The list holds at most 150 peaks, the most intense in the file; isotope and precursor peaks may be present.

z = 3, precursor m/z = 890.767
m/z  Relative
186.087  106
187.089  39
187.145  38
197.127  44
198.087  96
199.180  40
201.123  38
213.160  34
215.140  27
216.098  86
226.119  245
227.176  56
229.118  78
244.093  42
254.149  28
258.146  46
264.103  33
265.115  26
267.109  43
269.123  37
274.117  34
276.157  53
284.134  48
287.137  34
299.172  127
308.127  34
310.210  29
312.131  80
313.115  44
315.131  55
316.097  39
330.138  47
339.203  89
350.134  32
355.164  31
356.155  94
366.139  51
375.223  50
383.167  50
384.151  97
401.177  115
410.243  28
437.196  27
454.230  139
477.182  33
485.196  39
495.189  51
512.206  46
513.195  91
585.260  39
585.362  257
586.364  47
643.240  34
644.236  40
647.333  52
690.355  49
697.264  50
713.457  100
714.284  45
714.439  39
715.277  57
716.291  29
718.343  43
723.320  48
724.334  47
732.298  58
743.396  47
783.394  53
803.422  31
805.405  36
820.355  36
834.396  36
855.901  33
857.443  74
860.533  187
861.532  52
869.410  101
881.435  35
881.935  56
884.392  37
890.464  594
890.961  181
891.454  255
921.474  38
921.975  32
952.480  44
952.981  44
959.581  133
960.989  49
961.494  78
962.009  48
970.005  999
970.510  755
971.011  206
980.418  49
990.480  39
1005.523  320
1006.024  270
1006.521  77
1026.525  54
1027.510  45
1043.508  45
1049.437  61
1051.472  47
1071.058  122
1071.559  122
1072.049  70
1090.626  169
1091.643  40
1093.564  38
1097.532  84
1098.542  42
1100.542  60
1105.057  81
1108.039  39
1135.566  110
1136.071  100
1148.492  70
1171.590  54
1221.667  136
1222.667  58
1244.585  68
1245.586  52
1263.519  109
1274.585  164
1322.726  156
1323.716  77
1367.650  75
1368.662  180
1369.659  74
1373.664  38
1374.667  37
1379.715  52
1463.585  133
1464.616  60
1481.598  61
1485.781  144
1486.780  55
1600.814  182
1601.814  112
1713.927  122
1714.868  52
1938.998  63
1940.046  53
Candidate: GGTNAEMAPQIDYTMMVFKPIVEK (99%)
Modified residues: none; Molecular formula: C118H188N28O36S3; Bonds covered: 19 of 23; Observed mass: 2669.279 Da
What each peak is: 276.157 = y(2), 375.223 = y(3), 585.362 = y(5), 713.457 = y(6), 860.533 = y(7), 959.581 = y(8), 1090.626 = y(9), 1221.667 = y(10), 1322.726 = y(11), 1485.781 = y(12), 743.396 = y(12)++, 1600.814 = y(13), 1713.927 = y(14), 857.443 = y(14)++, 921.474 = y(15)++, 1938.998 = y(16), 970.005 = y(16)++, 1005.523 = y(17)++, 1071.058 = y(18)++, 1135.566 = y(19)++, 216.098 = b(3), 330.138 = b(4), 401.177 = b(5), 732.298 = b(8), 258.146 = y(2)-H2O, 960.989 = y(16)-H2O++, 961.494 = y(16)-NH3++, 198.087 = b(3)-H2O, 312.131 = b(4)-H2O, 313.115 = b(4)-NH3, 383.167 = b(5)-H2O, 384.151 = b(5)-NH3, 512.206 = b(6)-H2O, 513.195 = b(6)-NH3, 643.240 = b(7)-H2O, 644.236 = b(7)-NH3, 714.284 = b(8)-H2O, 715.277 = b(8)-NH3, 186.087 = internal-NA, 201.123 = internal-ID-CO, 213.160 = internal-IV, 226.119 = internal-PQ, 229.118 = internal-ID, 310.210 = internal-PIV, 315.131 = internal-NAE, 339.203 = internal-PQI, 454.230 = internal-PQID, 718.343 = internal-PQIDYT, 586.364 = y(5) isotope, 861.532 = y(7) isotope, 921.975 = y(15)++ isotope, 970.510 = y(16)++ isotope, 971.011 = y(16)++ 2nd isotope, 1006.024 = y(17)++ isotope, 1006.521 = y(17)++ 2nd isotope, 1071.559 = y(18)++ isotope, 1136.071 = y(19)++ isotope, 1222.667 = y(10) isotope, 1486.780 = y(12) isotope, 1601.814 = y(13) isotope

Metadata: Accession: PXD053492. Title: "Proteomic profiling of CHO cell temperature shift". The biological source of the sample is Cricetulus griseus. Enzyme used for proteolysis: trypsin. Instrument = Orbitrap Eclipse; fragmentation = HCD.